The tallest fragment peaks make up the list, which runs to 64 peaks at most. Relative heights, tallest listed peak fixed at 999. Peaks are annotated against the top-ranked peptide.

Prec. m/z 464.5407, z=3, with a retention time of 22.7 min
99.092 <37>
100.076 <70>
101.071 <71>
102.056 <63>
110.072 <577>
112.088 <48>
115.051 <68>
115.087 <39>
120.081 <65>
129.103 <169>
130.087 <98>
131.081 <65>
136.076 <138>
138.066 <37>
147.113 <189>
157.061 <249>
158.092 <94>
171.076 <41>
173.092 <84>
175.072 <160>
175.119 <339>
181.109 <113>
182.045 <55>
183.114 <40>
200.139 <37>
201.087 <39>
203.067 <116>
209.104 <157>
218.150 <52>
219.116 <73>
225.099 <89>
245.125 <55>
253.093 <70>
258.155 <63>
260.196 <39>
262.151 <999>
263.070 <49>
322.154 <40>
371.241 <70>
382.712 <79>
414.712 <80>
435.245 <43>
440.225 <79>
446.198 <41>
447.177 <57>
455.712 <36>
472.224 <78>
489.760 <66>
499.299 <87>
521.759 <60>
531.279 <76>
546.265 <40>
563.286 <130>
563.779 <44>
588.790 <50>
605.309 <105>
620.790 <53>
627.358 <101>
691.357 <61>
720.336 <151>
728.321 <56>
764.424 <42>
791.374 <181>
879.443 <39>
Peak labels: 175.119 = y1 +R | 322.154 = y2 +M(ox) | 691.357 = y5 +QQL | 414.712 = y6^2 +H | 472.224 = y7^2 +D | 521.759 = y8^2 +V | 203.067 = b2 +SD | 158.092 = y1-NH3 | 258.155 = y2-CH4SO | 371.241 = y3-CH4SO | 499.299 = y4-CH4SO | 546.265 = y4-NH3 | 627.358 = y5-CH4SO | 382.712 = y6-CH4SO^2 | 879.443 = y7-CH4SO | 440.225 = y7-CH4SO^2 | 489.760 = y8-CH4SO^2 | 175.072 = a2 | 101.071 = immonium Q | 110.072 = immonium H | 112.088 = immonium R-NH3
Proposed peptide: SDM(ox)VDHQQLM(ox)R, 99%
Modifications: oxidation on M3 and oxidation on M10
Formula: C54H90N18O21S2
Intensity explained: 35%
Bond coverage: 7 of 10
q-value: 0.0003
Measured neutral mass: 1390.600 Da
Stretches of unproven order: S1-D2, Q7-L9

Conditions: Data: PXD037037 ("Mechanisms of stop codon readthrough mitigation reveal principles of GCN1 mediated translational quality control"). The study covers Caenorhabditis elegans and Homo sapiens. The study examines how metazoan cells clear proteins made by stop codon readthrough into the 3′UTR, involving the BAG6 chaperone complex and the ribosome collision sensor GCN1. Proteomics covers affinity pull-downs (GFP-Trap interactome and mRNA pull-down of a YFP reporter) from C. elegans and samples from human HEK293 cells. Proteins were cut into peptides with trypsin. Which instrument and fragmentation? Q Exactive HF and HCD.